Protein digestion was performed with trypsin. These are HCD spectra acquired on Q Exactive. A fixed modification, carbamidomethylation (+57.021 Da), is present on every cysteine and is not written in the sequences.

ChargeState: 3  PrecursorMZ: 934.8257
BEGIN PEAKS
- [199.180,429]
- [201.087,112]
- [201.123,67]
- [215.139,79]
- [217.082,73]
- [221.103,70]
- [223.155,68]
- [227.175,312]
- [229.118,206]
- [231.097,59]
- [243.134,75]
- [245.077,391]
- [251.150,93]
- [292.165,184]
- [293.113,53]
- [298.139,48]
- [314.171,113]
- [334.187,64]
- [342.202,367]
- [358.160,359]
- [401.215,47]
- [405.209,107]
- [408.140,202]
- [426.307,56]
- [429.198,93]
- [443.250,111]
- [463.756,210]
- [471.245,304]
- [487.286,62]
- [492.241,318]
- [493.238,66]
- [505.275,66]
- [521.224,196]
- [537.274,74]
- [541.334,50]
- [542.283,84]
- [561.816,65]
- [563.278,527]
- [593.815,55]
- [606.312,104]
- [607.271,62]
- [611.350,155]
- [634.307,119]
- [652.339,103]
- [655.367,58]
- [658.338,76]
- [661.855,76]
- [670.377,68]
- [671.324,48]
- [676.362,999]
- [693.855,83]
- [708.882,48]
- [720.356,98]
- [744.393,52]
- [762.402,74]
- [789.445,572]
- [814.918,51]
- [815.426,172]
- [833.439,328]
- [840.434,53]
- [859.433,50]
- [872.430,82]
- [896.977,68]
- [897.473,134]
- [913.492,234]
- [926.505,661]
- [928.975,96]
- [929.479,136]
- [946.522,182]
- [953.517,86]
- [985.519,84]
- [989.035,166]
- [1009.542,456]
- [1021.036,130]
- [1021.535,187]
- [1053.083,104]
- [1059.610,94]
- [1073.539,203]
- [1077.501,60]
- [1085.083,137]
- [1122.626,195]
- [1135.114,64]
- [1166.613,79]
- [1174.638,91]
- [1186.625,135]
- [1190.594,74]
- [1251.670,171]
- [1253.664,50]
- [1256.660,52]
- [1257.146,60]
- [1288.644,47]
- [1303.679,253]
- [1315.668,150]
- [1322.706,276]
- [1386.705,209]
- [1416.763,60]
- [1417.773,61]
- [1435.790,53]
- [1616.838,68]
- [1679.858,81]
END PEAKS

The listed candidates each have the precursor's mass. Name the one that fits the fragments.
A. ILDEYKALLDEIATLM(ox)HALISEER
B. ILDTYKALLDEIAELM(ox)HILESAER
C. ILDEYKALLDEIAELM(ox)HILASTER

It's C: ILDEYKALLDEIAELM(ox)HILASTER. How many b and y ions does each candidate match? 26 for A, 5 for B and 37 for C.

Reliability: 99%
Ion assignments: y6 (676.362), y8 (926.505), y7 (789.445), y5 (563.278), y9-64 (1009.542), a2 (199.180), internal-DE (245.077), b3 (342.202), internal-LDE (358.160), b7 (833.439), y4 (492.241), b2 (227.175), b4 (471.245), y12-64 (1322.706), b11 (1303.679), parent-64^3+ (913.492), y8^2+ (463.756), y12 (1386.705), internal-LD (229.118), y9 (1073.539), internal-DEY (408.140), internal-LDEY (521.224), y10-64 (1122.626), y18^2+ isotope (1021.535), internal-YK (292.165), b8 (946.522), b7-18 (815.426), y11-64 (1251.670), y18-64^2+ (989.035), y11 (1315.668), y19^2+ (1085.083), y16^2+ isotope (929.479), y10 (1186.625), y16-64^2+ isotope (897.473), y18^2+ (1021.036), b5 (634.307), internal-EIA (314.171), internal-AE (201.087), a4 (443.250), y3 (405.209), a5 (606.312), y19-64^2+ (1053.083), b11^2+ (652.339), y16^2+ (928.975), b9 (1059.610), internal-DEIA (429.198), internal-HI (251.150), b10 (1174.638), y17-64^2+ (953.517), y17^2+ (985.519), y12^2+ (693.855), y15^2+ (872.430), y15-64 (1679.858), internal-EI-28 (215.139), y20^2+ (1166.613), y12-64^2+ (661.855), y11^2+ (658.338), internal-EI (243.134), b6 (762.402), y9^2+ (537.274), internal-DE-28 (217.082), internal-HI-28 (223.155), y16-64^2+ (896.977), b14 (1616.838), internal-LD-28 (201.123), y9-64^2+ (505.275), y10-64^2+ (561.816), b12 isotope (1417.773), b12 (1416.763), internal-TE (231.097), internal-KALL (426.307), y10^2+ (593.815), y15-64^2+ (840.434), internal-EY (293.113), y13-64 (1435.790), y14^2+ (814.918), y22^3+ (859.433), b12^2+ (708.882), y22^2+ (1288.644)